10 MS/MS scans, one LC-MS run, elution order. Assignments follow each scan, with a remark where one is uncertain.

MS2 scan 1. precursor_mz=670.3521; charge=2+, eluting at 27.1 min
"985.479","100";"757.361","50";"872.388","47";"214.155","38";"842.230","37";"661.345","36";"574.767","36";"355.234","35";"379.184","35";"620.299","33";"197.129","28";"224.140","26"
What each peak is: 620.30 (y6); 757.36 (y7); 379.18 (y7 2+); 872.39 (y8); 985.48 (y9); 355.23 (b3); 224.14 (b2-H2O); 214.16 (a2); 661.35 (p-H2O 2+)
Sequences that fit:
* QLLLDHANNSSK	90%
PTMs: none; Mass error: +0.4 ppm; Backbone bonds with an ion: 4 of 11; Protein match: Trifunctional enzyme subunit alpha, mitochondrial (Hadha, Q8BMS1); Protein's organism: Mus musculus; Cleavage: one end was not made by the enzyme; Stretches of unproven order: Q1-L3, A7-K12

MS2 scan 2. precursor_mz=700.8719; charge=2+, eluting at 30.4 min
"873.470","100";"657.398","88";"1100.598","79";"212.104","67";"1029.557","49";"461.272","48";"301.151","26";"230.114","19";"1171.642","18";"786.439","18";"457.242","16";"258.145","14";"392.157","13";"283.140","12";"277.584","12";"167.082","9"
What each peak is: 461.27 (y4); 657.40 (y6); 786.44 (y7); 873.47 (y8); 1029.56 (y9); 1100.60 (y10); 1171.64 (y11); 230.11 (b3); 301.15 (b4); 258.15 (y2-NH3); 212.10 (b3-H2O); 283.14 (b4-H2O)
Sequences that fit:
* ASAAAK[Formyl]SEPVSVQK	90%
PTMs: formylation on K6; Mass error: -1.0 ppm; Backbone bonds with an ion: 7 of 13; Protein match: PDZ and LIM domain protein 5 (Pdlim5, Q8CI51); Protein's organism: Mus musculus; Stretches of unproven order: A1-A3, P9-V10, S11-K14

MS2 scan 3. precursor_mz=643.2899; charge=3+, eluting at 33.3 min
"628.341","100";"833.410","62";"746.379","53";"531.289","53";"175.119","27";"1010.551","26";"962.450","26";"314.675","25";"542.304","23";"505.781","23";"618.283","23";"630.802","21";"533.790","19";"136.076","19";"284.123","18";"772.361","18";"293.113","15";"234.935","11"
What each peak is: 175.12 (y1); 531.29 (y4); 746.38 (y6); 833.41 (y7); 962.45 (y8); 293.11 (b2); 136.08 (imm Y)
Sequences that fit:
* YEESQSELESSQK[Formyl]EAR	40%

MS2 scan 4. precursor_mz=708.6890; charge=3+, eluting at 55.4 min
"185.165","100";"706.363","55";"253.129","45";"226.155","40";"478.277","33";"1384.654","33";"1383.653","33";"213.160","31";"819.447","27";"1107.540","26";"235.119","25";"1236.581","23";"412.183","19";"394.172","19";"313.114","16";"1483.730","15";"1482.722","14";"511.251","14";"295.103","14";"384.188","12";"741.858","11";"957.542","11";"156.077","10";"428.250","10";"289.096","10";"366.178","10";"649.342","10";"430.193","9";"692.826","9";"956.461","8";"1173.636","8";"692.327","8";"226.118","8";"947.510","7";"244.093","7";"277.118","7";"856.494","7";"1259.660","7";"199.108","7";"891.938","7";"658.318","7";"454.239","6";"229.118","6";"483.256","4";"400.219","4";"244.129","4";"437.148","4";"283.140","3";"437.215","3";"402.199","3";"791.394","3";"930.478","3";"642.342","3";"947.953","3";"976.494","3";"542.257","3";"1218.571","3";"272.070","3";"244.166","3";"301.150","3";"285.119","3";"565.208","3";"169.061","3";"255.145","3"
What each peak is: 156.08 (y1); 253.13 (y2); 478.28 (y4); 649.34 (y6); 706.36 (y7); 819.45 (y8); 947.51 (y9); 1107.54 (y10); 1236.58 (y11); 1383.65 (y12); 692.33 (y12 2+); 1482.72 (y13); 741.86 (y13 2+); 791.39 (y14 2+); 891.94 (y17 2+); 956.46 (y18 2+); 213.16 (b2); 642.34 (b7); 235.12 (y2-H2O); 930.48 (y9-NH3); 1218.57 (y11-H2O); 947.95 (y18-NH3 2+); 976.49 (b19-NH3 2+); 185.17 (a2); 226.12 (internal GSV-H2O); 226.16 (internal PK); 229.12 (internal VE); 244.09 (internal EGG); 244.13 (internal GSV); 277.12 (internal FE); 289.10 (internal C[Carbamidomethyl]Q); 301.15 (internal GGSV); 437.15 (internal FEC[Carbamidomethyl]); 565.21 (internal FEC[Carbamidomethyl]Q); 692.83 (y12 2+ isotope); 1384.65 (y12 isotope); 1483.73 (y13 isotope)
Sequences that fit:
* LVEGGSVVFEC[Carbamidomethyl]QIGGNPKPH	99%
PTMs: carbamidomethylation on C11; Mass error: -0.8 ppm; Backbone bonds with an ion: 14 of 19; Protein match: Titin (Ttn, A2ASS6); Protein's organism: Mus musculus; Cleavage: one end was not made by the enzyme; Stretches of unproven order: L1-V2, G4-S6, G15-N16, P17-K18

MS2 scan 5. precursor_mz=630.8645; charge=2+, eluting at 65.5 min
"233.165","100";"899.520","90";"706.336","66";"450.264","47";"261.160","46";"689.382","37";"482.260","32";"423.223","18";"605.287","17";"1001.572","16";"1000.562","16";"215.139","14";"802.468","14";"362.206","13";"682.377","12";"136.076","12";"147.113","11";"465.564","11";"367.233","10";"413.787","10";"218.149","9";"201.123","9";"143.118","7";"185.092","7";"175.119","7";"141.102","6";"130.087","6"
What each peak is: 147.11 (y1); 218.15 (y2); 689.38 (y6); 802.47 (y7); 899.52 (y8); 450.26 (y8 2+); 1000.56 (y9); 261.16 (b2); 362.21 (b3); 130.09 (y1-NH3); 201.12 (y2-NH3); 233.17 (a2); 215.14 (internal LT); 367.23 (internal PLK[Formyl]); 482.26 (internal PLK[Formyl]D); 682.38 (internal PLK[Formyl]DVT); 1001.57 (y9 isotope)
Sequences that fit:
* FLTPLK[Formyl]DVTAK	90%
PTMs: formylation on K6; Mass error: +1.5 ppm; Backbone bonds with an ion: 6 of 10; Protein match: Titin (Ttn, A2ASS6); Protein's organism: Mus musculus; Stretches of unproven order: F1-L2, K6-T9

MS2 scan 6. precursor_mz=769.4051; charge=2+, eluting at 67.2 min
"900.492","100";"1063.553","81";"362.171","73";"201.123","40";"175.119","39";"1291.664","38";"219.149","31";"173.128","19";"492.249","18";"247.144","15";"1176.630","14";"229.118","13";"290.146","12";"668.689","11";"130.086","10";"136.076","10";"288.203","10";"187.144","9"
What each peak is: 175.12 (y1); 290.15 (y2); 900.49 (y8); 1063.55 (y9); 1176.63 (y10); 1291.66 (y11); 247.14 (b2); 362.17 (b3); 219.15 (a2); 201.12 (internal DL-CO); 229.12 (internal DL); 136.08 (imm Y)
Sequences that fit:
* FVDLYGAQK[Formyl]VVDR	80%

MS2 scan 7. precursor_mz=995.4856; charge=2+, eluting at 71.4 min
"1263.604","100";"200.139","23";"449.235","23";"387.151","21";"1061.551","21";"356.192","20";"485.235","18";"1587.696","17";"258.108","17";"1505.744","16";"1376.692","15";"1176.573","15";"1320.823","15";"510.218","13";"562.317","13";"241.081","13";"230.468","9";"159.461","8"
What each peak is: 449.24 (y5); 562.32 (y6); 1061.55 (y10); 1176.57 (y11); 1263.60 (y12); 1376.69 (y13); 1505.74 (y14); 356.19 (b3); 485.24 (b4); 200.14 (a2); 258.11 (internal QE); 387.15 (internal QEE)
Sequences that fit:
* NLQEEISDLT[Formyl]EQLGSTGK	35%

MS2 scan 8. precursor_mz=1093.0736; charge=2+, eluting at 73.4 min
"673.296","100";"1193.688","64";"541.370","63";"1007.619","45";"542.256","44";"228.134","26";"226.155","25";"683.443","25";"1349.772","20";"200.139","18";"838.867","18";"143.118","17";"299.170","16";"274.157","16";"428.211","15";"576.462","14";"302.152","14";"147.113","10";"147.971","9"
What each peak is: 147.11 (y1); 541.37 (y5); 683.44 (y7); 1007.62 (y10); 1193.69 (y12); 1349.77 (y14); 228.13 (b2); 299.17 (b3); 428.21 (b4); 542.26 (b5); 673.30 (b6); 200.14 (a2)
Sequences that fit:
* [Carbamidomethyl]-VAAENMYGVGEPVQAAPIIAK	75%

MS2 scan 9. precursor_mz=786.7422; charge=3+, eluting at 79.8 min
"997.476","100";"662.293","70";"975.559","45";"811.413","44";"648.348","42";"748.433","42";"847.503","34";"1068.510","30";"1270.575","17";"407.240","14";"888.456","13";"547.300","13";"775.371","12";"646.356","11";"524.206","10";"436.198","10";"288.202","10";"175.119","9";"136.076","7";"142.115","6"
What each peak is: 175.12 (y1); 288.20 (y2); 547.30 (y4); 648.35 (y5); 811.41 (y6); 997.48 (y8); 1068.51 (y9); 1270.58 (y11); 407.24 (b3); 748.43 (b6); 847.50 (b7); 975.56 (b8); 136.08 (imm Y)
Sequences that fit:
* K[Formyl]LHIIDVQLSDAGEYTC[Carbamidomethyl]VLR	65%
* [Formyl]-KLHIIDVQLSDAGEYTC[Carbamidomethyl]VLR	25%
Too few site-determining ions to place the modification firmly.
Protein match: Titin (Ttn, A2ASS6); Protein's organism: Mus musculus

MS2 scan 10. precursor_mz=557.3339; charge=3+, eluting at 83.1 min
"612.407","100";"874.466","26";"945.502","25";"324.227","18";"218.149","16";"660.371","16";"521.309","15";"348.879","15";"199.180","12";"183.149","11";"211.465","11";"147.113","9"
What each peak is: 147.11 (y1); 218.15 (y2); 612.41 (y6); 660.37 (b5); 874.47 (b7); 945.50 (b8); 324.23 (internal IPL)
Sequences that fit:
* KFDIK[Formyl]VDAIPLLAAK	30%

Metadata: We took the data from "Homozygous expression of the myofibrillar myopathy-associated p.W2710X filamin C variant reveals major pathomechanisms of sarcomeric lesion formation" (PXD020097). Sampled organism(s): Mus musculus. The sample: material: soleus muscle fiber sarcoplasm, laser-microdissected; extract: tryptic digest. Proteolytic enzyme: trypsin. The instrument used was Q Exactive.